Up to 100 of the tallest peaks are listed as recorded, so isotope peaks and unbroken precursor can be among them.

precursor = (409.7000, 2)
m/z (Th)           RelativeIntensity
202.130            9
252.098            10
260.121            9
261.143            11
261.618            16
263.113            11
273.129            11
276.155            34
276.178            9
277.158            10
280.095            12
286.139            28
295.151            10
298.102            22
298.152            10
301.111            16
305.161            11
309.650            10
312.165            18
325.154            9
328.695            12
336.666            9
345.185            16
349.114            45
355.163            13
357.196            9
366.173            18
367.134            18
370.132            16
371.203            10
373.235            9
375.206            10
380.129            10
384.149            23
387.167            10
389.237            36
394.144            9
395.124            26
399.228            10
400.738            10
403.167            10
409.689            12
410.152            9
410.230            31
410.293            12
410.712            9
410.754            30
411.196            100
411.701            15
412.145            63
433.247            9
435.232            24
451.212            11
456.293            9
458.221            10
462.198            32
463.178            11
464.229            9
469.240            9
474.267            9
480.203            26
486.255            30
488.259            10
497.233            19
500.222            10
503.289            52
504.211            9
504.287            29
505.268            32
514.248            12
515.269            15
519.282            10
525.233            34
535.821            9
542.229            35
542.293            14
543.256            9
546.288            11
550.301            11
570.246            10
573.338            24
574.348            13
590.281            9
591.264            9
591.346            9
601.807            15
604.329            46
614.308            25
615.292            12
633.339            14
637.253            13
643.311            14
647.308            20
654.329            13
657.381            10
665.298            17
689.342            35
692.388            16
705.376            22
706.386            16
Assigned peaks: {"276.155": "y2", "277.158": "y2+i", "298.102": "b3-18", "336.666": "y6-17(2+)", "389.237": "y3", "412.145": "b4-18", "486.255": "y4-17", "503.289": "y4", "504.287": "y4+i", "525.233": "b5-18", "614.308": "y5-18", "615.292": "y5-17", "689.342": "y6"}
Peptide matches:
1. EGENIEK | 95%
Calculated monoisotopic mass: 817.3818 Da; Mass error: +4.5 ppm; Matched intensity: 22%; Cleavages seen: 4 of 6; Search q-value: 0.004; Source protein: Small ribosomal subunit protein bS21 (rpsU, A0A5M5ZLQ6); Species: Phocaeicola dorei; Residues whose order the peaks leave open: G2-E3, E6-K7

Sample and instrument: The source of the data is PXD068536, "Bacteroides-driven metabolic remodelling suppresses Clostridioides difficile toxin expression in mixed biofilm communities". Organism(s): Phocaeicola dorei CL02T00C15. Sample conditions: strain: CL02T00C15; medium: SAB+ broth. Proteolysis was carried out with trypsin. Mass spectrometer used: timsTOF Pro.